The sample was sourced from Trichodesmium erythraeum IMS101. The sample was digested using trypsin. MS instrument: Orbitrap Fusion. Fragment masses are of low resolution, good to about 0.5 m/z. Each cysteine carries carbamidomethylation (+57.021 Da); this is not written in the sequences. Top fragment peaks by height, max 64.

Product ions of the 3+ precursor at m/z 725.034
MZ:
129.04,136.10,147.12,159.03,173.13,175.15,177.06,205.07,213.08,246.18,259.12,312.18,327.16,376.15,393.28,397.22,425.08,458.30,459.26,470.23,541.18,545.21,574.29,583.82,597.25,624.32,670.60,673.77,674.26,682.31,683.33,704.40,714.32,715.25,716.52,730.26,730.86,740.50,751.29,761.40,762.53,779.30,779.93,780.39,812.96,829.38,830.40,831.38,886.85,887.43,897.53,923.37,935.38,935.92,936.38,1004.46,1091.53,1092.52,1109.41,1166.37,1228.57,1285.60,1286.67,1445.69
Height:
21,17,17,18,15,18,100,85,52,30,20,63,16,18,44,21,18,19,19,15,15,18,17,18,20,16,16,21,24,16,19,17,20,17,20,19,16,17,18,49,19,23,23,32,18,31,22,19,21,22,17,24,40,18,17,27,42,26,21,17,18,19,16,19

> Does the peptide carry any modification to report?
The answer is no.

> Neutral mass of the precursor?
Multiplying (m/z − 1.00728) by 3 gives a neutral mass of 2172.080 Da.

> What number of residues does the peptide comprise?
Number of residues: 20.

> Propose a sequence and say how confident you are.
GFVPDVICGHSGWGPTLFVK
Estimated confidence: very high, 99%

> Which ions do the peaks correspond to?
147.12 (y1), 246.18 (y2), 393.28 (y3), 704.40 (y6), 761.40 (y7), 1004.46 (y9), 1091.53 (y10), 1228.57 (y11), 1285.60 (y12), 1445.69 (y13), 780.39 (y14++), 829.38 (y15++), 887.43 (y16++), 935.38 (y17++), 205.07 (b2), 129.04 (y1-H2O), 376.15 (y3-NH3), 714.32 (y13-H2O++), 597.25 (b6-H2O), 177.06 (a2), 159.03 (imm(W)), 762.53 (y7 iso1), 1092.52 (y10 iso1), 1286.67 (y12 iso1)